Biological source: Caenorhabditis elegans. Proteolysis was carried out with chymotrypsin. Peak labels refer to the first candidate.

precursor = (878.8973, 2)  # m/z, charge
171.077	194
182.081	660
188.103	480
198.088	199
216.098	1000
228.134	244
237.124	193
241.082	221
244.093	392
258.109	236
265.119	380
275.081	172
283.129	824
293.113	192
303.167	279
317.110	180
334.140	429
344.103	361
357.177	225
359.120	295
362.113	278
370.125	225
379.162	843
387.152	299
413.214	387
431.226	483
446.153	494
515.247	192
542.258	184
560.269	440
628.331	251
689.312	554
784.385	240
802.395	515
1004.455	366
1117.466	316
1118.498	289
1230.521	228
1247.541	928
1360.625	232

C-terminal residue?
The residue is tyrosine (Y).

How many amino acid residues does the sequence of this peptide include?
Its length is 15 residues.

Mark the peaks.
182.081 [y1 +Y] | 283.129 [y2 +T] | 303.167 [b3 +SSK] | 431.226 [b4 +Q] | 560.269 [b5 +E] | 689.312 [b6 +E] | 802.395 [b7 +L] | 1004.455 [b9 +SD] | 1118.498 [b10 +N] | 1247.541 [b11 +E] | 1360.625 [b12 +L] | 265.119 [y2-H2O] | 379.162 [y3-H2O] | 413.214 [b4-H2O] | 542.258 [b5-H2O] | 784.385 [b7-H2O] | 1230.521 [b11-NH3] | 188.103 [internal-NT-CO] | 198.088 [internal-NT-H2O] | 216.098 [internal-NT] | 228.134 [internal-LN] | 244.093 [internal-NE] | 258.109 [internal-QE] | 317.110 [internal-SDN] | 357.177 [internal-NEL] | 359.120 [internal-DNE] | 387.152 [internal-QEE] | 446.153 [internal-SDNE] | 515.247 [internal-KQEE]

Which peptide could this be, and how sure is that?
SSKQEELSDNELNTY - near certain

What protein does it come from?
DNA polymerase V (CELE_K04C2.2, Q21210), residues 30 to 44.

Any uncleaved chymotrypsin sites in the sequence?
2 skipped, after L7 and L12.

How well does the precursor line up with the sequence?
+0.1 ppm, based on a calculated m/z of 878.8972.